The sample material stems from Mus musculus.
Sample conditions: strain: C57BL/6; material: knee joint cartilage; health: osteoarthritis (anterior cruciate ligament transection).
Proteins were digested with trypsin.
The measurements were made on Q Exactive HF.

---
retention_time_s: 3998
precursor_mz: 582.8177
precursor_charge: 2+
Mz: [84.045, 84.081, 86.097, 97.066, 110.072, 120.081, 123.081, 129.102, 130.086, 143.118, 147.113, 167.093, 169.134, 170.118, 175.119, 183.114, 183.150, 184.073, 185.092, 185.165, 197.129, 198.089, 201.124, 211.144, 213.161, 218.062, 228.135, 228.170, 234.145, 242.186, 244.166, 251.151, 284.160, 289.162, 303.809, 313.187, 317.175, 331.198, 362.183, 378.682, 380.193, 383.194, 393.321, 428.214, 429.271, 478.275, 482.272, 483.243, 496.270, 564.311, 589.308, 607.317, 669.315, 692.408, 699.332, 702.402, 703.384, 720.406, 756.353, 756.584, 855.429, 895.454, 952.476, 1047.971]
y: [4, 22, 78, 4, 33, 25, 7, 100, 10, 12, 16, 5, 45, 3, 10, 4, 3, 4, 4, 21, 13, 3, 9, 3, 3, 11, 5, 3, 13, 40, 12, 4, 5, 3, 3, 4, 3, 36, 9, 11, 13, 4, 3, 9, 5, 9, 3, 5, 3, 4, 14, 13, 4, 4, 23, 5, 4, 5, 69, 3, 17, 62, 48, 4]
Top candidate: VLPVSWH(+57.02)NR
Estimated probability: 0.90
Also possible: n/a
Modified residues: carbamidomethylation on H7
Elemental formula: C53H81N17O13
Precursor error: +0.7 ppm
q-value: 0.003
Protein's organism: Mus musculus
Stretches of unproven order: V1-L2
Marked peaks: 86.097 immonium L/I | 110.072 immonium H | 175.119 y1 | 185.165 a2 | 213.161 b2 | 284.160 int. PVS | 289.162 y2 | 378.682 y5++ | 428.214 y6++ | 483.243 y3 | 669.315 y4 | 756.353 y5 | 855.429 y6 | 952.476 y7